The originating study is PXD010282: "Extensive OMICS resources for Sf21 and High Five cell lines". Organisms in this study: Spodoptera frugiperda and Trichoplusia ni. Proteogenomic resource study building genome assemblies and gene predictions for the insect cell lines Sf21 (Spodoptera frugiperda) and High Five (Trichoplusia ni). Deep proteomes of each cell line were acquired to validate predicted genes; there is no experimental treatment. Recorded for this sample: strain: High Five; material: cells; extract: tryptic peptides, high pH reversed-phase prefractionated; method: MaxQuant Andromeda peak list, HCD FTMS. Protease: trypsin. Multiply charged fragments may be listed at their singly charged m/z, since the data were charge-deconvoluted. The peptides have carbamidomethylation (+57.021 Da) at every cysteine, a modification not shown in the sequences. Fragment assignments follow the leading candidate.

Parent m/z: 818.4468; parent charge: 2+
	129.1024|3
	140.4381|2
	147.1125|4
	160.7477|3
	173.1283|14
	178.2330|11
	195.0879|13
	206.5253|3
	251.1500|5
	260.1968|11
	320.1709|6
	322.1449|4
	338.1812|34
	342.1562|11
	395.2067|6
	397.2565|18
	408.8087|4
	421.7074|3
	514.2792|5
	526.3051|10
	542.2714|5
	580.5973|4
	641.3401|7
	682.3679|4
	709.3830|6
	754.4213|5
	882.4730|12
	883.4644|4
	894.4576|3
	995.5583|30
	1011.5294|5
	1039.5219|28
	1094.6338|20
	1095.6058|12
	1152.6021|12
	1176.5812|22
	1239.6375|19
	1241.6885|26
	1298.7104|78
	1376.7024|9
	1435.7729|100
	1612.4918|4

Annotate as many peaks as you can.
- 147.1125: y1
- 260.1968: y2
- 397.2565: y3
- 526.3051: y4
- 995.5583: y8
- 1094.6338: y9
- 1241.6885: y10
- 1298.7104: y11
- 1435.7729: y12
- 338.1812: b3
- 395.2067: b4
- 542.2714: b5
- 641.3401: b6
- 754.4213: b7
- 882.4730: b8
- 1011.5294: b9
- 1239.6375: b11
- 1376.7024: b12
- 129.1024: y1-H2O
- 709.3830: y12-H2O++
- 320.1709: b3-H2O
- 173.1283: a2
- 514.2792: a5
- 195.0879: internal HG
- 251.1500: internal HI
- 342.1562: internal HGF

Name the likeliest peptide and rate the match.
TVHGFVLQEVEHIK, 0.99

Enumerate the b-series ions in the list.
b3, b4, b5, b6, b7, b8, b9, b11 and b12.

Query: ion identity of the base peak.
m/z 1435.7729: y12, the last 12 residues (HGFVLQEVEHIK), charge 1+.